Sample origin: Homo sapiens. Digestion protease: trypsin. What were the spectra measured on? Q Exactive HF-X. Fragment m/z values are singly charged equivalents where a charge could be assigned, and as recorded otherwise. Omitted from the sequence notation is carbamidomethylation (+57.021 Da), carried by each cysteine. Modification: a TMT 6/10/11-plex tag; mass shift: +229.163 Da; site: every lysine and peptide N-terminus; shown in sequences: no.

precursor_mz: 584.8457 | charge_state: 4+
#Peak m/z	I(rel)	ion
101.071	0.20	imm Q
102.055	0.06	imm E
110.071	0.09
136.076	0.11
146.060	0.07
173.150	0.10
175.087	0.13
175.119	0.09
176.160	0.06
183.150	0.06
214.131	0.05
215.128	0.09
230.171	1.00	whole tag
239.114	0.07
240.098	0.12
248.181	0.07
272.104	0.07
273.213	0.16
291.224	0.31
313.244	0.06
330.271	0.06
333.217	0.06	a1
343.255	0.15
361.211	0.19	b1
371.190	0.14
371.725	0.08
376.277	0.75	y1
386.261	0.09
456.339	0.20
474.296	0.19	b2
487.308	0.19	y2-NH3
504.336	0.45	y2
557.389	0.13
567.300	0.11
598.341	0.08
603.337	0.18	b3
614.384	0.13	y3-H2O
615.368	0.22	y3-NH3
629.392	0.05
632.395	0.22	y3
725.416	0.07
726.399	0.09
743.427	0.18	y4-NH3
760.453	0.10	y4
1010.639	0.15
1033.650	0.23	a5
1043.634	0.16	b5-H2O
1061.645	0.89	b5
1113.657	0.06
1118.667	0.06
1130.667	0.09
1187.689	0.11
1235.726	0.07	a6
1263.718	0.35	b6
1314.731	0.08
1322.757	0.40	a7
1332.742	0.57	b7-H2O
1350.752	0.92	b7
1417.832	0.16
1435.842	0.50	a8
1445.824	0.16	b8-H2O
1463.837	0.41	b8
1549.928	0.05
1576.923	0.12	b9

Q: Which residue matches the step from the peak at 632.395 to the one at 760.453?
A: The spacing comes out at 128.058. That corresponds to glutamine (Q), residue mass 128.059.

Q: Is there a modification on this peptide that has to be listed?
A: Yes, it carries oxidation on W6.

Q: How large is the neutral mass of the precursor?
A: 2335.354 Da, where the mass equals 4 times (m/z − 1.00728).

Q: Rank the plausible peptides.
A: MLETKW[+15.9949]SLLQQQK
Match confidence: 0.99
Runners-up: none found

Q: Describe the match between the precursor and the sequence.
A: A theoretical m/z of 584.8458 puts the error at -0.2 ppm.

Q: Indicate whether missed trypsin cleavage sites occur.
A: Number missed: 1, directly after K5.

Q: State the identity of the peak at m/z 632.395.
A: m/z 632.395, ion y3, the last 3 residues (QQK), charge 1+.

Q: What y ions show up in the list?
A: y1, y2, y3 and y4.